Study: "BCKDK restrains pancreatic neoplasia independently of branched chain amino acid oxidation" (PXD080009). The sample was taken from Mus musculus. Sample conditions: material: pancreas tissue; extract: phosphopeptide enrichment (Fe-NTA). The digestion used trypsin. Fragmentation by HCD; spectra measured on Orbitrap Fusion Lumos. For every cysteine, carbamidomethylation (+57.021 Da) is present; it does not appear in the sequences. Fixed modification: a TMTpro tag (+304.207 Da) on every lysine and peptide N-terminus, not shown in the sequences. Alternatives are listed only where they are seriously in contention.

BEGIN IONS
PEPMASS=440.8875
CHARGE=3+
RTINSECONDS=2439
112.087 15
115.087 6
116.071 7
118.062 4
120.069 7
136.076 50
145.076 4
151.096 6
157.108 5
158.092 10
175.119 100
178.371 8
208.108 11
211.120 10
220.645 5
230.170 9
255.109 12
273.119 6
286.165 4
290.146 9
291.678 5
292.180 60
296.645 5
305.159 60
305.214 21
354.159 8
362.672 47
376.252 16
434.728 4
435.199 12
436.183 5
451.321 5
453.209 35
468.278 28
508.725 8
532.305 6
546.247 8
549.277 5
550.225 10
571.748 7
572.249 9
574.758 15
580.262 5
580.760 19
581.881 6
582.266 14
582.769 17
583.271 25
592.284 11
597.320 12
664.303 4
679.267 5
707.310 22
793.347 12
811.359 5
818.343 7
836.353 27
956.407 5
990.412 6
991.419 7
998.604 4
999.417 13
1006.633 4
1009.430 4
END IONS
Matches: {"YEDRYDR": "99%"}
Modified residues: only the fixed ones
Molecular formula: C51[13C]7H86N14[15N]2O19
Calculated monoisotopic mass: 1319.6431 Da
Precursor error: -1.8 ppm
Share of listed intensity explained: 56%
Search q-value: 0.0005
Protein's organism: Mus musculus
Observed mass: 1319.641 Da
Explained peaks: y1 = 175.12; y4(2+) = 305.16; immonium Y = 136.08; y5(2+) = 362.67; y3 = 453.21; b1 = 468.28; y6-NH3 = 836.35; y5-NH3 = 707.31; intact tag = 305.21; immonium R-NH3 = 112.09; y3-H2O = 435.20; b2 = 597.32; y4-NH3 = 592.28; DRYD internal = 550.23; y1-NH3 = 158.09; y2 = 290.15; y5-NH3(2+) = 354.16; y2-NH3 = 273.12; y4-NH3(2+) = 296.65; y3-NH3 = 436.18; y1-H2O = 157.11; b4(2+) = 434.73